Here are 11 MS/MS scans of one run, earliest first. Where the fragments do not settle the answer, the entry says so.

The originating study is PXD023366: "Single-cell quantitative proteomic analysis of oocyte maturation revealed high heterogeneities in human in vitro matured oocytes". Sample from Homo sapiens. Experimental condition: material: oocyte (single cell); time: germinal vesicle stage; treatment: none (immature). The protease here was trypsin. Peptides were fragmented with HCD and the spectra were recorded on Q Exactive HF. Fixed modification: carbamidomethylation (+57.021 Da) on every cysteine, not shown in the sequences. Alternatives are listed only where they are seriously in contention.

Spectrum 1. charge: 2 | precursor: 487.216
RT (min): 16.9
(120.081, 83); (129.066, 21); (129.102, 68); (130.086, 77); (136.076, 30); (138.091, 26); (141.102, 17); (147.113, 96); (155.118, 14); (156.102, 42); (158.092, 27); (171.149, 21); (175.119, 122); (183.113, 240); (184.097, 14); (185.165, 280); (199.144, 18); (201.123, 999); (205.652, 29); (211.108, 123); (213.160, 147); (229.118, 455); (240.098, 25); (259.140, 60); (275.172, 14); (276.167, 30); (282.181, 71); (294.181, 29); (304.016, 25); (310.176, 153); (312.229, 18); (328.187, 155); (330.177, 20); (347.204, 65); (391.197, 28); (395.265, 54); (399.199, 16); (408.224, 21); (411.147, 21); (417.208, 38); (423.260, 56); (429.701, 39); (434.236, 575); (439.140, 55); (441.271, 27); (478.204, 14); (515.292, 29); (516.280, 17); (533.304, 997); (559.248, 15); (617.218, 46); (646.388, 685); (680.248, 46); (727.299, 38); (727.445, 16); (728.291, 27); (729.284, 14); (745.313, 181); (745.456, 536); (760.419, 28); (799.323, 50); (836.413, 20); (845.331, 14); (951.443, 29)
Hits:
  DLGEENFK plus a sodium ion in place of a proton (+21.982 Da), site not determined - 90%
Peak identities: 120.081 Imm-F, 129.102 y1-H2O, 130.086 y1-NH3, 147.113 y1, 201.123 a2, 211.108 b2-H2O, 229.118 b2, 294.181 y2, 391.197 y3-NH3, 408.224 y3, 429.701 y7++, 559.248 y4, 680.248 b6, 727.299 y6-H2O, 728.291 y6-NH3, 745.313 y6

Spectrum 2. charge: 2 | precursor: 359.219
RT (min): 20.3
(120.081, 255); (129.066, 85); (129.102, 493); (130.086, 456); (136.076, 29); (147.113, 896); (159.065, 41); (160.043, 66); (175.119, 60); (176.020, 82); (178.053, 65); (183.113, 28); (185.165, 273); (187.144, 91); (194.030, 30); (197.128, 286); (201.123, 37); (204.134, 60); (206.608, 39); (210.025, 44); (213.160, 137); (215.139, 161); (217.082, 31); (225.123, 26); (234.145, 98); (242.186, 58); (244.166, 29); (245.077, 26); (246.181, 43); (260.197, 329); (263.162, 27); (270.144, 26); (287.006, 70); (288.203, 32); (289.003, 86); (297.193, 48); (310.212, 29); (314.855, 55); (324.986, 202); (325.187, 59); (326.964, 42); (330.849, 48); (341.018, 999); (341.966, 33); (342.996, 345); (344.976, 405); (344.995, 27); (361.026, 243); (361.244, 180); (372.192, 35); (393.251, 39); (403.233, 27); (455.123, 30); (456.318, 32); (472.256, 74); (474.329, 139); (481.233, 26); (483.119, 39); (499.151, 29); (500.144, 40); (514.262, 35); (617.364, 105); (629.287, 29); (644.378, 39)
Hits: no peptide assigned

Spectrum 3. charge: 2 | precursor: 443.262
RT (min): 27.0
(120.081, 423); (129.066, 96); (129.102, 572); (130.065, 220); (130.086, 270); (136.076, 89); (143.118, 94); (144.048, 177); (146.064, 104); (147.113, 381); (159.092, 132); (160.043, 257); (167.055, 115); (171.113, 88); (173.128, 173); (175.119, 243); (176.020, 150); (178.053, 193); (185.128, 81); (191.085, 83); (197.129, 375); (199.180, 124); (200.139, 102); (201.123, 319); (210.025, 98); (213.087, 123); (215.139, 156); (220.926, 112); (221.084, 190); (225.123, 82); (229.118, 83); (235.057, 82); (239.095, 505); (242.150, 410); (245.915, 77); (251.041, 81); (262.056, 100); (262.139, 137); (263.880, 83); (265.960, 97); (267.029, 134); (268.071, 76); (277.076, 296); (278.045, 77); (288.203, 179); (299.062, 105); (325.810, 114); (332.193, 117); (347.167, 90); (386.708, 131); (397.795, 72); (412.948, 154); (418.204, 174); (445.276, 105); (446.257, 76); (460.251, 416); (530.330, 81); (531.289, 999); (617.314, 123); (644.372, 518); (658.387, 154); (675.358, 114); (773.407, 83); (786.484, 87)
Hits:
  AGLLAGDRL - 98%
Peak identities: 129.066 b2, 242.150 b3, 288.203 y2, 460.251 y4, 531.289 y5, 644.372 y6

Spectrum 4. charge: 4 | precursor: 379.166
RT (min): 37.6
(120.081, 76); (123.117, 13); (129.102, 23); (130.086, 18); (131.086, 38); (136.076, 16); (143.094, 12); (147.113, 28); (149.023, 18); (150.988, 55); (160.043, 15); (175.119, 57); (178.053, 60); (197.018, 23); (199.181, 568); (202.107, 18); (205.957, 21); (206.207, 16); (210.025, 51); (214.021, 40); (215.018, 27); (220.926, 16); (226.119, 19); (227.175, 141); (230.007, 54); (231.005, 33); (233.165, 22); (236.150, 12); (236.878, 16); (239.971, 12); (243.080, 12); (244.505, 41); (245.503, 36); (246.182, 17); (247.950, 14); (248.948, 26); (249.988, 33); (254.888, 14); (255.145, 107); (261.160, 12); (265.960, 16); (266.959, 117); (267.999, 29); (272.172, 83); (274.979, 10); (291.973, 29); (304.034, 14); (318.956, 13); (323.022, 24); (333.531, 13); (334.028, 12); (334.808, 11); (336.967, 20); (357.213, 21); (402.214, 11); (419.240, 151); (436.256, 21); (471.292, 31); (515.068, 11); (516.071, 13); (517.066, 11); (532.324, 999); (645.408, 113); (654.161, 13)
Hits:
  VNEEEEFIPQVK and an iron(III) ion in place of three protons (+52.911 Da), position not fixed by the fragments - 30%
Peak identities: 120.081 Imm-F, 129.102 y1-H2O, 130.086 y1-NH3, 147.113 y1, 236.150 y4++, 246.182 y2, 357.213 y3-NH3, 471.292 y4, 654.161 b5

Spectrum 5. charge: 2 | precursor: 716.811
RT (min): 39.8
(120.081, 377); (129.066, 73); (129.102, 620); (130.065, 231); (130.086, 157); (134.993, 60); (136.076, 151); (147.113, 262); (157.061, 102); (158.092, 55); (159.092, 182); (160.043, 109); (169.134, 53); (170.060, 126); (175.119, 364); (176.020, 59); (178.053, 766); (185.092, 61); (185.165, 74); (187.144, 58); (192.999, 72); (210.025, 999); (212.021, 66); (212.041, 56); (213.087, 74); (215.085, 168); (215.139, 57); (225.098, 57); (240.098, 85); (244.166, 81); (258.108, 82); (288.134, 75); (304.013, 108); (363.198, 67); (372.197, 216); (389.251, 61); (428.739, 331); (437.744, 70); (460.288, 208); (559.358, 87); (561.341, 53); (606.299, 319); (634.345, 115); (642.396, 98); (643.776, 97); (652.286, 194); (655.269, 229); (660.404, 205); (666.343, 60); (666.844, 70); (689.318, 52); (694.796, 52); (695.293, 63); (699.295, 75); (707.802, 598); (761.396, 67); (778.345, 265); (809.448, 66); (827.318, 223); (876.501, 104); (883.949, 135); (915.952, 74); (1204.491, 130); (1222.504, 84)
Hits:
  EQFLDGDGWTSR, carrying a sodium ion in place of a proton (+21.982 Da) at an undetermined site - 90%
Peak identities: 120.081 Imm-F, 158.092 y1-NH3, 159.092 Imm-W, 175.119 y1, 240.098 b2-H2O, 258.108 b2, 363.198 y3, 606.299 y5, 643.776 y11-NH3++, 652.286 y11++, 655.269 b5, 707.802 precursor-H2O++, 778.345 y7, 827.318 b7

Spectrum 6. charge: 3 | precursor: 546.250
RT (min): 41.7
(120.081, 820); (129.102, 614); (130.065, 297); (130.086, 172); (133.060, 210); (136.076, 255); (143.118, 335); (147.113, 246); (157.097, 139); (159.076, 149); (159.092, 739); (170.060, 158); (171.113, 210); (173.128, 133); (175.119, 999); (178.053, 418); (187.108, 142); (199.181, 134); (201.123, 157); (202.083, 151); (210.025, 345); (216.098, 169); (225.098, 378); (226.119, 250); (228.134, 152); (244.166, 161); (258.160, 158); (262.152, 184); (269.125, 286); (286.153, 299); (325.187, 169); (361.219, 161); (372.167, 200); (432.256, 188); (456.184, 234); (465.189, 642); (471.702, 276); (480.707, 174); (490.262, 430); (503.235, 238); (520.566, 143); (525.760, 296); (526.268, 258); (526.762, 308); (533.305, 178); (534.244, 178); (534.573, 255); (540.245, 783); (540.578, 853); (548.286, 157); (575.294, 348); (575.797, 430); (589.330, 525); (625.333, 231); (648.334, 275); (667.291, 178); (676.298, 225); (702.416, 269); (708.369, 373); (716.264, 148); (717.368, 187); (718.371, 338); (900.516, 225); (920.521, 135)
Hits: unidentified

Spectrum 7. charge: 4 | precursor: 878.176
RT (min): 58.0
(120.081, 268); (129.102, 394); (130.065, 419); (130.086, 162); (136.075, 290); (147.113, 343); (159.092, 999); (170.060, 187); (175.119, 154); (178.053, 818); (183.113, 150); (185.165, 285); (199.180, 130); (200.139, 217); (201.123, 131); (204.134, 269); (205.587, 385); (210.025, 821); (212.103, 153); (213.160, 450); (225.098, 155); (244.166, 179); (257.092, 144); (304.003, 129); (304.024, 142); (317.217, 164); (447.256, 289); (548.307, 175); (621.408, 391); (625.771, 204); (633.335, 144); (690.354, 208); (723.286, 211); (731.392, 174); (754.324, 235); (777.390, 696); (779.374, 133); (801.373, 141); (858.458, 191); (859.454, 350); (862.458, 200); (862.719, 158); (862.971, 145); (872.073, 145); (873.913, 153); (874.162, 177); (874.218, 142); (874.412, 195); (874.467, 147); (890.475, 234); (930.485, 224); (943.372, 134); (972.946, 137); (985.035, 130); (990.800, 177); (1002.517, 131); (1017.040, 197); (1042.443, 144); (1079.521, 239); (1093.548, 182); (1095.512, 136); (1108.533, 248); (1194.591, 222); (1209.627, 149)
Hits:
  WSGPLSLQEVDEQPQHPLHVTYAGAAVDELGK + a potassium ion in place of a proton (+37.956 Da) (site open) - 40%
Peak identities: 129.102 y1-H2O, 130.086 y1-NH3, 136.075 Imm-Y, 147.113 y1, 159.092 Imm-W, 204.134 y2, 317.217 y3, 731.392 y7, 859.454 y9, 873.913 precursor-NH3++++, 874.162 precursor-NH3++++ iso1, 874.412 precursor-NH3++++ iso2, 930.485 y10, 1079.521 y30+++, 1093.548 y11, 1108.533 y31+++, 1194.591 y12

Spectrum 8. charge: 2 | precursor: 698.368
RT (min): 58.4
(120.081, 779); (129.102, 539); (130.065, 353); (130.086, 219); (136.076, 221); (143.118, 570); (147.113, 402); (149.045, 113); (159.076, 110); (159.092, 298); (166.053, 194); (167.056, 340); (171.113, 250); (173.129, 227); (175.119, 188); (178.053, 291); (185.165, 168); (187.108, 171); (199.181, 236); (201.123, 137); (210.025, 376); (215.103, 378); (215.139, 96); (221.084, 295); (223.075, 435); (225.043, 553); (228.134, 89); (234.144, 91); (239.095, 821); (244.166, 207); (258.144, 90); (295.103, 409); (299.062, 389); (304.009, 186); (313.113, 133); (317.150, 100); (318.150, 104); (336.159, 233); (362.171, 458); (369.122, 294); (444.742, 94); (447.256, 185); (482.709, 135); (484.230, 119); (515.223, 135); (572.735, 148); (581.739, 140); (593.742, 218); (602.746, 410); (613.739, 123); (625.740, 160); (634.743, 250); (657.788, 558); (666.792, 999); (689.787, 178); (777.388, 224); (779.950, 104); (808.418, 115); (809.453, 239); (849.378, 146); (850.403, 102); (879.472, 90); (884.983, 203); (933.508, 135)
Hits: no peptide assigned

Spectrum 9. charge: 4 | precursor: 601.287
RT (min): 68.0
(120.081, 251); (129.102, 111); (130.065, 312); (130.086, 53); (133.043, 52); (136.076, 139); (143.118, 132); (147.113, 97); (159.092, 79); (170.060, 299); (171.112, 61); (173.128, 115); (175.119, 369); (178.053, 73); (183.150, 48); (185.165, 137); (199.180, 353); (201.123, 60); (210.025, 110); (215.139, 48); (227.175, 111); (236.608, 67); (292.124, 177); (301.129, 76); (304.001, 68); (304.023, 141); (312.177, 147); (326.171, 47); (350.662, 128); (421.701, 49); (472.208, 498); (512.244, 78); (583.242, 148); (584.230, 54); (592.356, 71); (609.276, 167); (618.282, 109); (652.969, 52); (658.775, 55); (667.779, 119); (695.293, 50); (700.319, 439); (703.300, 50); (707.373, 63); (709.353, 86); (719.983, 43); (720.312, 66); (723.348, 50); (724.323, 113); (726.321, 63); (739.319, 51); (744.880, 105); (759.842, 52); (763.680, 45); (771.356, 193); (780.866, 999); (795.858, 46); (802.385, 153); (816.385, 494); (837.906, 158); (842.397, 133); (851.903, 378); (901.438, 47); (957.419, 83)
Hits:
  LLQDEFPGIPSPLDAAVECHR, carrying a potassium ion in place of a proton (+37.956 Da) at an undetermined site - 90%
Peak identities: 120.081 Imm-F, 133.043 Imm-C(cam), 175.119 y1, 199.180 a2, 227.175 b2, 236.608 y3++, 292.124 y4-H2O++, 301.129 y4++, 312.177 y2, 326.171 int(PLD), 350.662 y5++, 421.701 y7++, 472.208 y3, 583.242 y4-H2O, 700.319 y5, 763.680 y20+++, 771.356 y6, 842.397 y7, 957.419 y8

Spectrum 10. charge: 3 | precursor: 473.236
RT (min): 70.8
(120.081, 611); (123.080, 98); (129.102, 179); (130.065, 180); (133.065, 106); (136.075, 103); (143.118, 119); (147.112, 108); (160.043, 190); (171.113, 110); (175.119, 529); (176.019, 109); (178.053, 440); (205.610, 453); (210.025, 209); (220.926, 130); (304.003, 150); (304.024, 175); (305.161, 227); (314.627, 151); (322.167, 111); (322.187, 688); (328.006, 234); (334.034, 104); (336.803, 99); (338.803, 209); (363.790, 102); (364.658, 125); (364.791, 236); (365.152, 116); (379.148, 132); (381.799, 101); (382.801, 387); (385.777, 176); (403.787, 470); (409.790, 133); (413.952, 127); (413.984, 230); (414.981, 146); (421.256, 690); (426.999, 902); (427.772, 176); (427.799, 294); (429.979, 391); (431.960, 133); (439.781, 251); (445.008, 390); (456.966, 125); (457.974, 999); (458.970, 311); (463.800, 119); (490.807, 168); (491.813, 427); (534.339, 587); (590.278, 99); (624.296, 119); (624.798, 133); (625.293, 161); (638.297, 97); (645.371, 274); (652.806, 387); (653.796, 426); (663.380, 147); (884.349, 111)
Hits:
  LGPCSFAELVFR with a sodium ion in place of a proton (+21.982 Da); the site is not settled - 90%
Peak identities: 120.081 Imm-F, 143.118 a2, 171.113 b2, 175.119 y1, 305.161 y2-NH3, 322.187 y2, 421.256 y3, 534.339 y4, 624.296 y10++, 624.798 y10++ iso1, 652.806 y11++, 884.349 b8

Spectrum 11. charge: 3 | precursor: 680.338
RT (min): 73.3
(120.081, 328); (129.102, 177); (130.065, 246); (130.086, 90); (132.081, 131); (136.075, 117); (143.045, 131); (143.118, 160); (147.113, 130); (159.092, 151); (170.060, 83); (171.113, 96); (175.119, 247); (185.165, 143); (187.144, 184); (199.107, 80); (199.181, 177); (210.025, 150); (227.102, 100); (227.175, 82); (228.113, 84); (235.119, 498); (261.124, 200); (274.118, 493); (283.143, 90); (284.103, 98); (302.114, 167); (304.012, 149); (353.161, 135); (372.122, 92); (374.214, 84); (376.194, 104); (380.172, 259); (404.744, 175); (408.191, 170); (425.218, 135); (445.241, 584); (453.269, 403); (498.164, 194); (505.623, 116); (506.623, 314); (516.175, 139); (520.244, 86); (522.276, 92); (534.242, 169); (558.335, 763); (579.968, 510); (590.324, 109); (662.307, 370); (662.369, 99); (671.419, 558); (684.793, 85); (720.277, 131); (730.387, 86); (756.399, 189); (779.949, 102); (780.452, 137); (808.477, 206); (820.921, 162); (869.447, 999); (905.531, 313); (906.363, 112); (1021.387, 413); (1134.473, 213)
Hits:
  DWPELQDDIPHILAQAR, carrying a sodium ion in place of a proton (+21.982 Da) at an undetermined site - 90%
Peak identities: 159.092 Imm-W, 175.119 y1, 199.107 int(PE-CO), 199.181 int(IL-CO), 227.102 int(PE), 227.175 int(IL), 235.119 int(PH), 274.118 a2, 284.103 b2-H2O, 302.114 b2, 374.214 y3, 404.744 y7++, 453.269 y8++, 558.335 y5, 579.968 y15+++, 671.419 y6, 684.793 b11++, 720.277 int(PELQD[Cation:Na]D), 756.399 y13++, 808.477 y7, 820.921 y14++, 869.447 y15++, 905.531 y8, 906.363 b7, 1021.387 b8, 1134.473 b9